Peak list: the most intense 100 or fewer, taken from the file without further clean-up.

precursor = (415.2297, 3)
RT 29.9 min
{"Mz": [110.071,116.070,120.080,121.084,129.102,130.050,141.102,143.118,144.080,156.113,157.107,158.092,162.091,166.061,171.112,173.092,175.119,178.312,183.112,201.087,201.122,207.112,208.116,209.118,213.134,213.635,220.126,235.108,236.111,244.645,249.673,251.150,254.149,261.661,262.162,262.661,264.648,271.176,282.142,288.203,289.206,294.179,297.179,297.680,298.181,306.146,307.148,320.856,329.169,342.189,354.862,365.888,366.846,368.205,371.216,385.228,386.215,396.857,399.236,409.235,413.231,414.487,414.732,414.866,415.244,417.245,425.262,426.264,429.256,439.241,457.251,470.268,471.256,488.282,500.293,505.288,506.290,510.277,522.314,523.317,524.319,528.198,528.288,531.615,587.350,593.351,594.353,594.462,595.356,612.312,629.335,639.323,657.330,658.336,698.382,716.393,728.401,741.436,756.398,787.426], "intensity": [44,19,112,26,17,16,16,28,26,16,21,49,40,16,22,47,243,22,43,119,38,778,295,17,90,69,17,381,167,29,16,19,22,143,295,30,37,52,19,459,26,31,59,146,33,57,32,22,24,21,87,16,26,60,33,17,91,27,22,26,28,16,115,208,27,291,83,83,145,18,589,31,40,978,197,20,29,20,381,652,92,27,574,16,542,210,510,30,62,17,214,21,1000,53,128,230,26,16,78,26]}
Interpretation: RAGTAAEVAELR
Conf.: 99%
Other candidates: n/a
Theoretical neutral mass: 1242.6680 Da | Explained intensity: 52% | Bond coverage: 8 of 11
Identified fragments: b7 (657.330), y4 (488.282), b5 (457.251), b6 (528.288), y5 (587.350), y2 (288.203), y3 (417.245), y1 (175.119), y6 (716.393), a7 (629.335), a6 (500.293), a5 (429.256), y6-18 (698.382), int. AE (201.087), b4 (386.215), b8 (756.398), b4-18 (368.205), b7 M+1 (658.336), y2-17 (271.176), y1-17 (158.092), int. TA (173.092), y4-17 (471.256), b6^2 (264.648), y5^2 (294.179), y4-18 (470.268), y4^2 (244.645), int. VA-28 (143.118), a8 (728.401), y7 (787.426), y2 M+1 (289.206), b7^2 (329.169), int. VA (171.112), y3-18 (399.236), b7-18 (639.323), y1-18 (157.107), b6-18 (510.277), b5-18 (439.241), b5-18^2 (220.126)

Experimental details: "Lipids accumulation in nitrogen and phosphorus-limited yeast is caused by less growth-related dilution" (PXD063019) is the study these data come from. Species listed for the study: Yarrowia lipolytica and Rhodotorula toruloides. Recorded for this sample: strain: IFO0880; material: cells; method: label-free data-dependent acquisition, Orbitrap Fusion Lumos. The digest was prepared with trypsin. Precursor fragmentation: HCD.